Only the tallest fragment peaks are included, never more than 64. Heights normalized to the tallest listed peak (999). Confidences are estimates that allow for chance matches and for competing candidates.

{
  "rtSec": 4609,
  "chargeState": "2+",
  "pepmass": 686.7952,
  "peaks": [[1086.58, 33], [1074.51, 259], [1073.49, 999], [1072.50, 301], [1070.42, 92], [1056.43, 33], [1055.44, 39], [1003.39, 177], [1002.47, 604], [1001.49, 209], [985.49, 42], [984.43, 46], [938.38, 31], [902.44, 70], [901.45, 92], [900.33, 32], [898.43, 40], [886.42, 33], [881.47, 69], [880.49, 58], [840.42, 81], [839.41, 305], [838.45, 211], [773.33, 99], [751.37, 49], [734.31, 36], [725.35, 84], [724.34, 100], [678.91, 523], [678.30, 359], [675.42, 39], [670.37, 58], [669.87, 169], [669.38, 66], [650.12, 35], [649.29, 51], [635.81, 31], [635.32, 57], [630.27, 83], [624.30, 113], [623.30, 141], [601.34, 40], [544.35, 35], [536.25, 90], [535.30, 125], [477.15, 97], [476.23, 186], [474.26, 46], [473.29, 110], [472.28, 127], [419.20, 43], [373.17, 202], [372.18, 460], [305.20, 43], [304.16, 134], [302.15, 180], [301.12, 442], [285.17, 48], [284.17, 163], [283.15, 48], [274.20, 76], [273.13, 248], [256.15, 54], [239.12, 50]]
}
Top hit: NWAYNTFGDER
Estimated confidence: secure
Modified residues: none
Formula: C61H81N17O20
Calculated mass: 1371.5844 Da
Backbone bonds with an ion: 9 of 10
Protein: Acetyl-CoA carboxylase (AB1Y20_014521, A0AB34IBJ9)
Protein's organism: Prymnesium parvum
Interpreted peaks: 372.18 = b3 | 301.12 = b2 | 1072.50 = y9 | 273.13 = a2 | 838.45 = y7 | 1001.49 = y8 | 476.23 = y4 | 284.17 = b2-NH3 | 623.30 = y5 | 304.16 = y2 | 535.30 = b4 | 724.34 = y6 | 630.27 = y10^2+ | 880.49 = b7-NH3 | 649.29 = b5 | 283.15 = b2-H2O | 984.43 = y8-NH3 | 419.20 = y3 | 1055.44 = y9-NH3 | 1056.43 = y9-NH3 isotope

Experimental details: Derived from Prymnesium parvum. Experimental condition: strain: 12B1; material: lyophilized cell pellet; extract: tryptic peptides (urea/SDS lysate). Digest: trypsin. The instrument was Orbitrap Fusion, and the fragmentation method was CID. Fragment masses are of low resolution, good to about 0.5 m/z.